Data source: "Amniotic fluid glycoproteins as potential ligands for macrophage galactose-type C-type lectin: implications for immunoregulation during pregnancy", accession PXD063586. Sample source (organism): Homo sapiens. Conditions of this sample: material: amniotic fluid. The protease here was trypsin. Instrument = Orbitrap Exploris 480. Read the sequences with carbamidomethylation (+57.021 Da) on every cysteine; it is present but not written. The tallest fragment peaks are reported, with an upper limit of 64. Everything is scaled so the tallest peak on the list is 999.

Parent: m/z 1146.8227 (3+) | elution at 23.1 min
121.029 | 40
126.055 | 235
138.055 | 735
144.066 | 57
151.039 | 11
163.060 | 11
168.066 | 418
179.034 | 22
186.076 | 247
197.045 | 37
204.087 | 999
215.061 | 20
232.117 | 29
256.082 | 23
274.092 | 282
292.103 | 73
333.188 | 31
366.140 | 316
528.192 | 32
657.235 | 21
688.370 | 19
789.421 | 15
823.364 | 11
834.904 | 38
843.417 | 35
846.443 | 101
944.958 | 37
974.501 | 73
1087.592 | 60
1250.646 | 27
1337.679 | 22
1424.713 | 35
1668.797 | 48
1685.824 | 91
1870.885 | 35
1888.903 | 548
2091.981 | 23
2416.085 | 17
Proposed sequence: FN[Glycan:HexNAc4Hex4NeuAc1]SSYLQGTNQITGR selected as M+1 (high, 90%)
Modified residues: an N-glycan of composition HexNAc4Hex4NeuAc1 on N2; Theoretical neutral mass: 3436.4411 Da; Explained intensity: 89%; Backbone bonds with an ion: 9 of 14; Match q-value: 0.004; Protein: Apolipoprotein B-100 (APOB, P04114); Protein positions: 1522-1536; Neutral mass: 3437.446 Da (M+1 peak); Residues the ladder does not order: F1-N2, N10-I12, T13-R15
Interpreted peaks: [(333.19, "y3"), (688.37, "y6"), (789.42, "y7"), (846.44, "y8"), (974.50, "y9"), (1087.59, "y10"), (1250.65, "y11"), (1337.68, "y12"), (1424.71, "y13"), (823.36, "b7-NH3"), (138.06, "ox HexNAc fragment"), (144.07, "ox HexNAc fragment"), (168.07, "ox HexNAc-2H2O"), (186.08, "ox HexNAc-H2O"), (204.09, "ox HexNAc"), (274.09, "ox NeuAc-H2O"), (292.10, "ox NeuAc"), (366.14, "ox HexHexNAc"), (528.19, "ox Hex2HexNAc"), (657.24, "ox HexHexNAcNeuAc"), (843.42, "Y0++"), (944.96, "Y1++"), (1685.82, "Y0"), (1888.90, "Y1"), (2091.98, "Y2"), (2416.09, "Y4")]